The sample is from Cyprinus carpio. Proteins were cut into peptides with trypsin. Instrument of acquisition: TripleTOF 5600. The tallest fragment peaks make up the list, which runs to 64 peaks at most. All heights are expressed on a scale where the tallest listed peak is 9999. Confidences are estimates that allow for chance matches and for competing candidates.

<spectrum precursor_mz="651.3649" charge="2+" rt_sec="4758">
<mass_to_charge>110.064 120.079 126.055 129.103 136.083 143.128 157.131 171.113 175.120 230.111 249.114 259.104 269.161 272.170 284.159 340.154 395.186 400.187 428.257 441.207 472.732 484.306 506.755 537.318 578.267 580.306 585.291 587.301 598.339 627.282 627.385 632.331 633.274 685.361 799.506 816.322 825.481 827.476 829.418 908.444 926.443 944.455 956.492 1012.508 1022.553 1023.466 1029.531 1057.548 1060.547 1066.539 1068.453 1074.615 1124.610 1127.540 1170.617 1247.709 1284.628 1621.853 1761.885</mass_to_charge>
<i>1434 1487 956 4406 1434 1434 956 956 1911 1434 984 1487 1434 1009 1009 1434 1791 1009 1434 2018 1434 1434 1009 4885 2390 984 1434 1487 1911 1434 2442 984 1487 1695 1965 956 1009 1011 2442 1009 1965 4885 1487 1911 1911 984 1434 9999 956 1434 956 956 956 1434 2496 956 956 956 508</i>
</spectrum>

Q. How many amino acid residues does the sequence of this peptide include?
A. The peptide has 11 residues.

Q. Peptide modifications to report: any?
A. No, none.

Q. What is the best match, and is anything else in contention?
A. LKESELEDLLL
How sure: 99%

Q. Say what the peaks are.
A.
b_8++ 472.732
b_5+ 587.301
b_7+ 829.418
b_8-H2O+ 926.443
b_8+ 944.455
b_9+ 1057.548
y_9+ 1060.547
b_10+ 1170.617

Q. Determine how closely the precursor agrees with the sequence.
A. The m/z calculates to 651.3636, so the error is +2.0 ppm.

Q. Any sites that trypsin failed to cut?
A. 1, located after K2.

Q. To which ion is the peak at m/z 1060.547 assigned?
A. m/z 1060.547, ion y_9+, the last 9 residues (ESELEDLLL), charge 1+.